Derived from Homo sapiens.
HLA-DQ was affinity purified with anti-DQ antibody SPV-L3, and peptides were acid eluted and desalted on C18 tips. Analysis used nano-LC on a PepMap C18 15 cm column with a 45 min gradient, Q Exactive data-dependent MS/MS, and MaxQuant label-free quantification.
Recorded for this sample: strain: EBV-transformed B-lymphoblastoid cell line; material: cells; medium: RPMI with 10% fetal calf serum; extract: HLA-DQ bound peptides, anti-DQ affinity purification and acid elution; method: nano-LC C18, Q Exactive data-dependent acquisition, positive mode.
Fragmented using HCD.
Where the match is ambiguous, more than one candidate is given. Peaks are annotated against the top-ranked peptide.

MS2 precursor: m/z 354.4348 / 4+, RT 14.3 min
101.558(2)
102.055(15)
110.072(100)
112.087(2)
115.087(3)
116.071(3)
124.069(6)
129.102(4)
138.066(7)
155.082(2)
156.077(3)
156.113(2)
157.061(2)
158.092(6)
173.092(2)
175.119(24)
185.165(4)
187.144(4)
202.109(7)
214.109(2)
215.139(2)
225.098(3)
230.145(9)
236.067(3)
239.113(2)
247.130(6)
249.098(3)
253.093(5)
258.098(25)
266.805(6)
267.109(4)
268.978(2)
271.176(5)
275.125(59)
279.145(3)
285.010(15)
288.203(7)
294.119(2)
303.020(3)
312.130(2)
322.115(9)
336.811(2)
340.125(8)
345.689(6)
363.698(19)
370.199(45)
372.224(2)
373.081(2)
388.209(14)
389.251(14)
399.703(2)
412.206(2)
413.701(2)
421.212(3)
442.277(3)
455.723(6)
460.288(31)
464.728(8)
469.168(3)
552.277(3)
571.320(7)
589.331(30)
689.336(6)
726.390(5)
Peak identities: {"175.119": "y1+", "288.203": "y2+", "389.251": "y3+", "460.288": "y4+", "589.331": "y5+", "726.390": "y6+", "363.698": "y6++", "421.212": "y7++", "464.728": "y8++", "275.125": "b2+", "138.066": "b2++", "388.209": "b3+", "689.336": "b6+", "413.701": "b7++", "158.092": "y1-NH3+", "271.176": "y2-NH3+", "372.224": "y3-NH3+", "442.277": "y4-H2O+", "571.320": "y5-H2O+", "412.206": "y7-H2O++", "455.723": "y8-H2O++", "370.199": "b3-H2O+", "247.130": "a2+", "155.082": "AT-H2O internal", "173.092": "AT internal", "187.144": "TL-CO internal", "215.139": "TL internal", "225.098": "DH-CO internal", "239.113": "HE-CO internal", "249.098": "HE-H2O internal", "253.093": "DH internal", "267.109": "HE internal", "322.115": "SDH-H2O internal", "340.125": "SDH internal", "469.168": "SDHE internal", "102.055": "imm(E)", "110.072": "imm(H)", "112.087": "imm(R-NH3)"}
Ranking:
1. HHLVSDHEATLR	very high
PTMs: none
Elemental formula: C60H95N21O19
Calculated monoisotopic mass: 1413.7113 Da
Mass error: -0.9 ppm
Cleavages seen: 10 of 11